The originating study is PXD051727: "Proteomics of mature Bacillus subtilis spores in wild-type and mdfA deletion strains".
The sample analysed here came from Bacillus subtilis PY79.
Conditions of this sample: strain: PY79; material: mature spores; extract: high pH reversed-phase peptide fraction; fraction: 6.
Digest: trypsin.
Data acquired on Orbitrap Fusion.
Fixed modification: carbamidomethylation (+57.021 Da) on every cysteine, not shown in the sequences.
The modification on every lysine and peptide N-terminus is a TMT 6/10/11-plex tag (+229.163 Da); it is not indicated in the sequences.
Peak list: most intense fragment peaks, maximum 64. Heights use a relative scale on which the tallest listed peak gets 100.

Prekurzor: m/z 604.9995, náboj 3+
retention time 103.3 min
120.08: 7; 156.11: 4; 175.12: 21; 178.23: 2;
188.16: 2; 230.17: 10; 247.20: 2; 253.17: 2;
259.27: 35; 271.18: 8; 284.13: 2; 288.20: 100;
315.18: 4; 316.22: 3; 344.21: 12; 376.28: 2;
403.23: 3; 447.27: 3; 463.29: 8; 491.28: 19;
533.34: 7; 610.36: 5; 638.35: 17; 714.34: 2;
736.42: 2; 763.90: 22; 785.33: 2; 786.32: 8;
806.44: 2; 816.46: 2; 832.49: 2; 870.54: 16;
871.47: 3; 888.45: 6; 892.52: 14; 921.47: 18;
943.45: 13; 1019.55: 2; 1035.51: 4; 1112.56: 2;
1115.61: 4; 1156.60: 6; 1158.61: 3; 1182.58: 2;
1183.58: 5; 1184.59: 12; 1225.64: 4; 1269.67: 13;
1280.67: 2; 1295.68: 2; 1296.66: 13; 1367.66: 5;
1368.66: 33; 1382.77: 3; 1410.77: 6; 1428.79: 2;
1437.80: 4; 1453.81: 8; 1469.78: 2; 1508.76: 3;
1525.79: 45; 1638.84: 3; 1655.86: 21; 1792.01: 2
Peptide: NFFPADLQLIDLR, carrying a sodium ion in place of a proton (+21.982 Da) at an undetermined site
Match probability: 90%
Source protein: Putative sporulation hydrolase CotR (cotR, O06996)
Fragment assignments:
120.08: 7 imm F; 156.11: 4 unknown; 175.12: 21 y1; 178.23: 2 unknown;
188.16: 2 unknown; 230.17: 10 cleaved tag; 247.20: 2 unknown; 253.17: 2 unknown;
259.27: 35 unknown; 271.18: 8 y2-NH3; 284.13: 2 unknown; 288.20: 100 y2;
315.18: 4 unknown; 316.22: 3 a1; 344.21: 12 b1; 376.28: 2 unknown;
403.23: 3 y3; 447.27: 3 unknown; 463.29: 8 a2; 491.28: 19 b2;
533.34: 7 unknown; 610.36: 5 a3; 638.35: 17 b3; 714.34: 2 unknown;
736.42: 2 unknown; 763.90: 22 unknown; 785.33: 2 unknown; 786.32: 8 unknown;
806.44: 2 b5; 816.46: 2 unknown; 832.49: 2 unknown; 870.54: 16 y7;
871.47: 3 unknown; 888.45: 6 unknown; 892.52: 14 unknown; 921.47: 18 unknown;
943.45: 13 b6; 1019.55: 2 unknown; 1035.51: 4 unknown; 1112.56: 2 unknown;
1115.61: 4 unknown; 1156.60: 6 a8; 1158.61: 3 y10-NH3; 1182.58: 2 unknown;
1183.58: 5 unknown; 1184.59: 12 b8; 1225.64: 4 unknown; 1269.67: 13 unknown;
1280.67: 2 unknown; 1295.68: 2 unknown; 1296.66: 13 unknown; 1367.66: 5 unknown;
1368.66: 33 unknown; 1382.77: 3 a10; 1410.77: 6 b10; 1428.79: 2 unknown;
1437.80: 4 unknown; 1453.81: 8 unknown; 1469.78: 2 y12; 1508.76: 3 b11-NH3;
1525.79: 45 b11; 1638.84: 3 unknown; 1655.86: 21 unknown; 1792.01: 2 unknown